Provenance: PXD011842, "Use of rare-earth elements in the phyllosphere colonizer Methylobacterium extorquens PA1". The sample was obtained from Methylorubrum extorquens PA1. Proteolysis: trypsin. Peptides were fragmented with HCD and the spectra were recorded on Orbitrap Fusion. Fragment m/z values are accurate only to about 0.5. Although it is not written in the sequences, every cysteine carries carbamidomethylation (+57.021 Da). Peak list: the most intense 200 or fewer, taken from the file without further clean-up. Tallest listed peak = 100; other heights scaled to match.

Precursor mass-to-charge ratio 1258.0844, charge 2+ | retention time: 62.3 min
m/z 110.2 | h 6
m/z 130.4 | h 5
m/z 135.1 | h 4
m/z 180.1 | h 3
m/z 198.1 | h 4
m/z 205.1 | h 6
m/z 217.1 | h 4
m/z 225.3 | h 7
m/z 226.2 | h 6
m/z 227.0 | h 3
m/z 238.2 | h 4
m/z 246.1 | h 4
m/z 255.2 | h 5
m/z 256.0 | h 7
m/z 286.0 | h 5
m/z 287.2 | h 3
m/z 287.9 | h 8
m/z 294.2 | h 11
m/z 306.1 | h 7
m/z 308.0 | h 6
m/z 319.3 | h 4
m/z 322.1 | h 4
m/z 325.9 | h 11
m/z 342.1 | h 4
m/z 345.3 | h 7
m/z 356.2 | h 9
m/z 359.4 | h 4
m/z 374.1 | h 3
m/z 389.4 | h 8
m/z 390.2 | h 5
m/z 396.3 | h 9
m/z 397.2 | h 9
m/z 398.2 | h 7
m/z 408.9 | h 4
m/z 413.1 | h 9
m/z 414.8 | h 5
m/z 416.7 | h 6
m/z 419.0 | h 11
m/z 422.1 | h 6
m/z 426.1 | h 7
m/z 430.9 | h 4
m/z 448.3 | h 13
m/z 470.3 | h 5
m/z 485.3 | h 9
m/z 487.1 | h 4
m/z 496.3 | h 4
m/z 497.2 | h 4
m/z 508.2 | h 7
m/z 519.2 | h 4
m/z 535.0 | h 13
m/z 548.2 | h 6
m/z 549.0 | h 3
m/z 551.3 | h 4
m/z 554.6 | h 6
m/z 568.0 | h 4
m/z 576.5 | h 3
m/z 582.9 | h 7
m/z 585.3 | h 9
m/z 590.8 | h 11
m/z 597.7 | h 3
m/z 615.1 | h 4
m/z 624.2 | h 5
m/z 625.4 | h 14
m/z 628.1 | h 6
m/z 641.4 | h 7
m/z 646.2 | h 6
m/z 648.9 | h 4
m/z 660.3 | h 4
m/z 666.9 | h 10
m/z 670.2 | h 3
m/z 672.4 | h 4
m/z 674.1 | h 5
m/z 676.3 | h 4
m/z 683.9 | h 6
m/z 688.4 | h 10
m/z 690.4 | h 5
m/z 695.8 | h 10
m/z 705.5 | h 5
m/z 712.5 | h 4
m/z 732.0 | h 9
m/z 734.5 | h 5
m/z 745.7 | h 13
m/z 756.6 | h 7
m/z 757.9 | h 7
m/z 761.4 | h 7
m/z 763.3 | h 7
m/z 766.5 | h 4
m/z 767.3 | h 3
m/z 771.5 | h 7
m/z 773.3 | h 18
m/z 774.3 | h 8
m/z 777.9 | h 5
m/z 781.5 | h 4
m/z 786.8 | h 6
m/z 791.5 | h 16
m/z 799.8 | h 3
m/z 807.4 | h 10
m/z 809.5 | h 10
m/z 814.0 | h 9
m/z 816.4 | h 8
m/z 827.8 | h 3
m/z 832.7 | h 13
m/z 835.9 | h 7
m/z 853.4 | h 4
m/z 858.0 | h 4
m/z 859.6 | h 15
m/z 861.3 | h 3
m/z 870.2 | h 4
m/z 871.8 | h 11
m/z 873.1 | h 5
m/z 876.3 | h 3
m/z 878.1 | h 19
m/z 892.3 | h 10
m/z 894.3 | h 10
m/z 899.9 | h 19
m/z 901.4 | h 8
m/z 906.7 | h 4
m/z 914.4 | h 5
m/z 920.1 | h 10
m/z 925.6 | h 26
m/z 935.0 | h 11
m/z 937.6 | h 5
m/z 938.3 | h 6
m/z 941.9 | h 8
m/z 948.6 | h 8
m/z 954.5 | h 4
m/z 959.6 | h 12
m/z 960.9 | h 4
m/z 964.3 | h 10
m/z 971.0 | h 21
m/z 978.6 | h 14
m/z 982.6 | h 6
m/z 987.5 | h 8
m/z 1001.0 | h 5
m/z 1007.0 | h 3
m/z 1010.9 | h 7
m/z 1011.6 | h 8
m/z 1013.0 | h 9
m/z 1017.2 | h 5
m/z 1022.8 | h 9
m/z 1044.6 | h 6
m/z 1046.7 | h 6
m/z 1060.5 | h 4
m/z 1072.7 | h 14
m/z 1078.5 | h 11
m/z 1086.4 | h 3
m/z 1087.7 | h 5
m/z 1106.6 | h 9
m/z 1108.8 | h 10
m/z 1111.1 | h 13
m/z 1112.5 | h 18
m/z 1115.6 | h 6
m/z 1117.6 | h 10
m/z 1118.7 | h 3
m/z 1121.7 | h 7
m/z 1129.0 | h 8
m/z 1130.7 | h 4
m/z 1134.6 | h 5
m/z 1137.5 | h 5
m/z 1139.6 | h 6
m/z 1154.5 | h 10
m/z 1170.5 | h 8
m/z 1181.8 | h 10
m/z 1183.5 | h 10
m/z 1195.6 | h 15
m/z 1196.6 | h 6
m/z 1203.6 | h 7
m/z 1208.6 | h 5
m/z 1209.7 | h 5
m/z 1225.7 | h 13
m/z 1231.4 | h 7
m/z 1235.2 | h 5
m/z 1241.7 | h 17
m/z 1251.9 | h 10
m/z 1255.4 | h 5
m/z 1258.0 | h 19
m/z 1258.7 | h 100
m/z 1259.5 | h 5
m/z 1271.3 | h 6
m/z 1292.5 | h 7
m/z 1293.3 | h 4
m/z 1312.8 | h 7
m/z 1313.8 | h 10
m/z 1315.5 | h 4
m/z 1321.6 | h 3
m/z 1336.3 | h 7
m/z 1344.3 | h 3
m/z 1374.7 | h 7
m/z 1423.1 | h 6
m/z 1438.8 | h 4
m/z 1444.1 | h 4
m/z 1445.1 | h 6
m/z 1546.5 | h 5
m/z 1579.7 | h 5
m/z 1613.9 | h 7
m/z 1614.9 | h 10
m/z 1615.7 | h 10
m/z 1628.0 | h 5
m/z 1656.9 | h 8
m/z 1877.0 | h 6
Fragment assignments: [(110.2, "immonium H"), (294.2, "y2"), (766.5, "y7"), (853.4, "y8"), (954.5, "y9"), (959.6, "b9"), (1011.6, "y10"), (1044.6, "a10"), (1072.7, "b10"), (1203.6, "b11"), (1225.7, "y12"), (1312.8, "y13"), (1613.9, "y16")]
Leading candidate: VCHSPTGYGLMSTLGTSAGTQDFK
ID confidence: probable
Other candidates: nothing close
Formula: C107H167N29O37S2 | Error: +0.9 ppm | Backbone bonds with an ion: 10 of 23 | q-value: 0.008 | Precursor neutral mass: 2514.154 Da